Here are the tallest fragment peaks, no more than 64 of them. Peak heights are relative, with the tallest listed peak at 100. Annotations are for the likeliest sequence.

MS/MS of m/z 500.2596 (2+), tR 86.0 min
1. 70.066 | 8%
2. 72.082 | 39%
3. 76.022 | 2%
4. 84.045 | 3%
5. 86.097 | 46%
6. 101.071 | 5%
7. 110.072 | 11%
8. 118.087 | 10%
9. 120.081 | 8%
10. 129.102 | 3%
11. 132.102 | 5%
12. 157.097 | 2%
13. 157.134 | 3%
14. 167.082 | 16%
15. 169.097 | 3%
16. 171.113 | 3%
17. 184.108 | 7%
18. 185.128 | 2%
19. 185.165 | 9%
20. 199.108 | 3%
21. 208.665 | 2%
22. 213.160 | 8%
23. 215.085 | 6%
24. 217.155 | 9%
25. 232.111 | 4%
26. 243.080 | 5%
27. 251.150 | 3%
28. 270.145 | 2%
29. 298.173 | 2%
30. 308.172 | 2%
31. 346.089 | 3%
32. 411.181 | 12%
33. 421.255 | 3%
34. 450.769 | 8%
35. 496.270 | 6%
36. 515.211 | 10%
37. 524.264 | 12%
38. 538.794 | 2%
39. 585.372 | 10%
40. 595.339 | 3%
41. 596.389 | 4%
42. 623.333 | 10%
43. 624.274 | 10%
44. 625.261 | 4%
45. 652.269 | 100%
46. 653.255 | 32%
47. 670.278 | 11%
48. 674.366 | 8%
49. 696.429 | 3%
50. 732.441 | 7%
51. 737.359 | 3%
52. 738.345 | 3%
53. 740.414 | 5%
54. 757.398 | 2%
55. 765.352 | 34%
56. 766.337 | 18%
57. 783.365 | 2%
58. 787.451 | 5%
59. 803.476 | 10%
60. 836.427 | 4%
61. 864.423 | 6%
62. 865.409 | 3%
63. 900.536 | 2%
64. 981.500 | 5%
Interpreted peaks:
72.082  immonium V
84.045  immonium Q-NH3
86.097  immonium L/I
101.071  a1
110.072  immonium H
118.087  y1
171.113  internal-GL
185.165  internal-IV-CO
213.160  internal-IV
217.155  y2
232.111  a2
243.080  b2-NH3
251.150  internal-LH
308.172  internal-GLH
346.089  b3-NH3
411.181  internal-CGLH
421.255  internal-GLHI
515.211  b5-H2O
652.269  b6-H2O
653.255  b6-NH3
670.278  b6
740.414  y7
765.352  b7-H2O
766.337  b7-NH3
783.365  b7
864.423  b8-H2O
865.409  b8-NH3
Candidates, best first: {"QMCGLHIVV": "99%"}
Modified residues: none
Formula: C43H74N12O11S2
Mass error: +0.5 ppm
Intensity explained: 67%
Bonds covered: 4 of 8
Protein match: Clathrin heavy chain 1 (CLTC, Q00610)
Position in protein: 1270-1278
Species: Homo sapiens
Neutral mass: 998.505 Da

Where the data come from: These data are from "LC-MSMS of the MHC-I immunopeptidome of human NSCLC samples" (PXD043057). This one is from Homo sapiens. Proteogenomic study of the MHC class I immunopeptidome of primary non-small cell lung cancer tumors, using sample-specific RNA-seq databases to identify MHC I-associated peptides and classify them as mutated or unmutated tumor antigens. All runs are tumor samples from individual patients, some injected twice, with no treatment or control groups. The sample: material: lung tumor tissue; clinical group: non-small cell lung carcinoma; extract: MHC class I immunoprecipitation (W6/32), eluted peptides. Enzyme: none (no digestion step). Instrument = orbitrap.